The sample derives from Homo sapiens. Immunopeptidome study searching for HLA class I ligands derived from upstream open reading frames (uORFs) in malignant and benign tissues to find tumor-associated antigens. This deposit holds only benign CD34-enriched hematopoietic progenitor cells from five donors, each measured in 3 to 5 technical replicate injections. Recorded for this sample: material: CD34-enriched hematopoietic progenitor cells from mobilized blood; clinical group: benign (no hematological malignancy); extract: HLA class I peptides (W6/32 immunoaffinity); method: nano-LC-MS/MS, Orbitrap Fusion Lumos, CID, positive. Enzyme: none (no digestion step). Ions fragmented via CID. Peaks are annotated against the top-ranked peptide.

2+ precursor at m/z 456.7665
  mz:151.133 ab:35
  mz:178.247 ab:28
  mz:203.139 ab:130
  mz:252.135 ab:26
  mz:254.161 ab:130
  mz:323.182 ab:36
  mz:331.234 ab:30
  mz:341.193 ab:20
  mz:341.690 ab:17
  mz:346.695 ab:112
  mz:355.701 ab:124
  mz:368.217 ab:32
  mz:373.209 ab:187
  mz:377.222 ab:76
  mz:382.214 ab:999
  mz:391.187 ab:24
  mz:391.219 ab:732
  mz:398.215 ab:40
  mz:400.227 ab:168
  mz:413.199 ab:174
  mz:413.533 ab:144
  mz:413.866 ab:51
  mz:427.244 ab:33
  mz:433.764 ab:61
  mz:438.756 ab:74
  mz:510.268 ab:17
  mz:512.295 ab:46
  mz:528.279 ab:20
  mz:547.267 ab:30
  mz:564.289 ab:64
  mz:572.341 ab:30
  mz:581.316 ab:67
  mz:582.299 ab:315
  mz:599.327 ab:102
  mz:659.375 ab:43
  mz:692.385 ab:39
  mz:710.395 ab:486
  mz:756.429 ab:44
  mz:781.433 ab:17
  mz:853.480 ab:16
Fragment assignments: y2+ 203.139, b2+ 254.161, b3-H2O+ 323.182, y3+ 331.234, b3+ 341.193, b7-H2O++ 346.695, b7++ 355.701, b8-H2O++ 382.214, b8++ 391.219, b4+ 398.215, b6-H2O+ 564.289, y6+ 572.341, b6+ 582.299, y7+ 659.375, b7-H2O+ 692.385, b7+ 710.395, y8+ 756.429, b8+ 781.433
Possible identities:
1) RPSGPSKAL [near certain, 99%]
Mods: none; Formula: C39H69N13O12; Monoisotopic mass: 911.5189 Da; Explained intensity: 70%; Bonds covered: 7 of 8; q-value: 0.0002; From protein: Coatomer subunit delta (ARCN1, P48444); Location: 218-226; Residues whose order the peaks leave open: P5-S6